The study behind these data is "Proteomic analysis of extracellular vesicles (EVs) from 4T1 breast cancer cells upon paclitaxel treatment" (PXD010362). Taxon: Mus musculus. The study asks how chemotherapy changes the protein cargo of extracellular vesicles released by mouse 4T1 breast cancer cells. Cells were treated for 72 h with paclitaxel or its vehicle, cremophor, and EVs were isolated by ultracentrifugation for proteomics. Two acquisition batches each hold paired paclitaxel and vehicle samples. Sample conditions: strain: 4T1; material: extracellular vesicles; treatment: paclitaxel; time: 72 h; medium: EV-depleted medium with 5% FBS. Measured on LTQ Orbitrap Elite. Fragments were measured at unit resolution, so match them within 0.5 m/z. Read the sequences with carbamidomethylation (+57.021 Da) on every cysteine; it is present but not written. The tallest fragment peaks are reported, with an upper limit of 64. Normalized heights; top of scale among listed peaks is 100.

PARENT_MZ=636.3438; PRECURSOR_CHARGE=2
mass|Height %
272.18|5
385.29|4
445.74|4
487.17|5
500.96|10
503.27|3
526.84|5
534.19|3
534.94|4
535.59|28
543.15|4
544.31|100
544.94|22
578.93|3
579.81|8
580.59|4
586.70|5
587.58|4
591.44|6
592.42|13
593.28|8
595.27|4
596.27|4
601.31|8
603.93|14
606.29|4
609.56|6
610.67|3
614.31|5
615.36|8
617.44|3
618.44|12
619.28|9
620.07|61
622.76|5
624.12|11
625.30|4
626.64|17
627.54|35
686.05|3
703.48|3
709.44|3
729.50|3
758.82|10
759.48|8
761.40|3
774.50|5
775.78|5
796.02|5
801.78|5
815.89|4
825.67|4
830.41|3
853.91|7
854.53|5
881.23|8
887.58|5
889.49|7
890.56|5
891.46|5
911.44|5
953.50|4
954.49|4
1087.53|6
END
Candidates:
1. LAPTCKSELPR, 0.99
Formula: C54H94N16O17S
Share of listed intensity explained: 32%
Observed mass: 1270.673 Da
Order not fixed by the main ion series: L1-A2, P3-T4, S7-E8, P10-R11
Ions assigned: 272.18 -> y2 +PR | 385.29 -> y3 +L | 601.31 -> y5 +SE | 729.50 -> y6 +K | 889.49 -> y7 +C | 1087.53 -> y9 +PT | 544.31 -> y9++ | 543.15 -> b5 | 887.58 -> b8 +KSE | 500.96 -> b9++ +L | 627.54 -> precursor-H2O++